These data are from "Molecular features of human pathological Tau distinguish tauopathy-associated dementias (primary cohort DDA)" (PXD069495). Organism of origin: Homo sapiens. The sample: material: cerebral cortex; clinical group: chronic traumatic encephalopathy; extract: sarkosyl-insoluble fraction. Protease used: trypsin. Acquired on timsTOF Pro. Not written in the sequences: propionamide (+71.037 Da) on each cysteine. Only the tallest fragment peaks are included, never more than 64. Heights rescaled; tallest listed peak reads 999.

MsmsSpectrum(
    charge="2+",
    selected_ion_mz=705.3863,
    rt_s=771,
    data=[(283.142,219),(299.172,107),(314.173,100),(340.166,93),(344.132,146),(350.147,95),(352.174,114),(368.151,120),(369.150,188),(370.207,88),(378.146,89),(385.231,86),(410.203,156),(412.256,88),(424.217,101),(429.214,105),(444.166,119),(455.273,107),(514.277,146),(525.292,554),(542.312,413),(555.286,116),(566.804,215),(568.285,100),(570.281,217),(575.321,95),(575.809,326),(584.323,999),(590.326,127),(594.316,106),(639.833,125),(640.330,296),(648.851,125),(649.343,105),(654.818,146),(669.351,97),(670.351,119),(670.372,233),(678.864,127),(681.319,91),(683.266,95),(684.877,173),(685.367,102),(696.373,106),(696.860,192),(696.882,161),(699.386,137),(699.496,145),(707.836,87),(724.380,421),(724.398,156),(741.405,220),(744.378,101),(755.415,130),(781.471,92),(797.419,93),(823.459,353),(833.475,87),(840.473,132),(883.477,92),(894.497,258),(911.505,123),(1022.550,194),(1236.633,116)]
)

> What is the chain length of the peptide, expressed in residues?
Peptide length = 13 residues.

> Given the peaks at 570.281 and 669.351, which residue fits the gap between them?
Taking the difference yields 99.070, in agreement with valine (V), residue mass 99.068.

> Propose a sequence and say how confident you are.
1. LEQGAAVAQPNRR (firm, 99%)

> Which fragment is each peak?
y11++ (584.323) | y4-NH3 (525.292) | y6-NH3 (724.380) | y4 (542.312) | y7-NH3 (823.459) | y11-NH3++ (575.809) | y12-NH3++ (640.330) | y8-NH3 (894.497) | y5 (670.372) | y6 (741.405) | b6 (570.281) | y10-NH3 (1022.550) | precursor-NH3++ (696.860) | b4-H2O (410.203) | y7 (840.473) | y12-H2O++ (639.833) | y12++ (648.851) | y8 (911.505) | int VAQ (299.172) | precursor-H2O++ (696.373) | b7 (669.351) | int AVAQ (370.207)

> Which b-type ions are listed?
b6 and b7.

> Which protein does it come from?
Protein TANC2 (TANC2, Q9HCD6), residues 1054 to 1066.

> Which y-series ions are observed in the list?
y4, y5, y6, y7, y8, y11 and y12.

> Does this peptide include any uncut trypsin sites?
1, C-terminal to R12.